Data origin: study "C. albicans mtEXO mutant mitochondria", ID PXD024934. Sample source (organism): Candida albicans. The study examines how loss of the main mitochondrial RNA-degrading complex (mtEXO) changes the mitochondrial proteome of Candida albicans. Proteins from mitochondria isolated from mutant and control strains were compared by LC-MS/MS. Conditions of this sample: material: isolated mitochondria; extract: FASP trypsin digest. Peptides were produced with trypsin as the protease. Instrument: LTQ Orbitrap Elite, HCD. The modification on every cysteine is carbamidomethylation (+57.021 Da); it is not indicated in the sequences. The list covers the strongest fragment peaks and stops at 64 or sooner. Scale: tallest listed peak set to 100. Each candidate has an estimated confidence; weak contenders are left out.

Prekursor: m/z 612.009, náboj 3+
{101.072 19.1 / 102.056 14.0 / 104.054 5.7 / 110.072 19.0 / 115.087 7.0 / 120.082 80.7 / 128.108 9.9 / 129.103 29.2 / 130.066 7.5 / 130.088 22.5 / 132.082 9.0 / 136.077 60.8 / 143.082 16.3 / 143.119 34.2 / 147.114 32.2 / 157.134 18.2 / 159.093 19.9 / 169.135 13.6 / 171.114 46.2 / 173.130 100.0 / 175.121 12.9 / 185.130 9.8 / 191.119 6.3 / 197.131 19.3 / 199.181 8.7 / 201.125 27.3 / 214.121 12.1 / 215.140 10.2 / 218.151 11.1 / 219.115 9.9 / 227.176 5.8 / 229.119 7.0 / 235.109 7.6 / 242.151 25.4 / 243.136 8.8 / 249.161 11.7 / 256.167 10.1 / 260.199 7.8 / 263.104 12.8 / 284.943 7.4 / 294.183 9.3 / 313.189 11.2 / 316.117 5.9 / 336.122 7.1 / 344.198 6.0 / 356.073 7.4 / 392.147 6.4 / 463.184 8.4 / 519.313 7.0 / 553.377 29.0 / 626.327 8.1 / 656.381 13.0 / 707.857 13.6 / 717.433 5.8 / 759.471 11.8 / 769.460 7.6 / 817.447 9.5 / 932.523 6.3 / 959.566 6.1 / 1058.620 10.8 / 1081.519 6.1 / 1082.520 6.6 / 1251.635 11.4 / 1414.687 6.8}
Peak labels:
- 147.114: y_1 +K
- 260.199: y_2 +I
- 553.377: y_5 +PPV
- 959.566: y_9
- 1058.620: y_10 +V
- 817.447: y_15^2
- 201.125: b_2 +TV
- 129.103: y_1-H2O
- 130.088: y_1-NH3
- 173.130: a_2
- 242.151: internal VAA
- 256.167: internal AAL
- 294.183: internal PPV
- 316.117: internal DEA
- 392.147: internal FDE
- 463.184: internal FDEA
- 102.056: E immonium
- 120.082: F immonium
Likeliest peptide: TVFDEAIVAALEPPVIK and a sodium ion in place of a proton (+21.982 Da), position not fixed by the fragments
Confidence: 40%
Other possibilities: none of these, probability 60%
Neutral mass: 1833.005 Da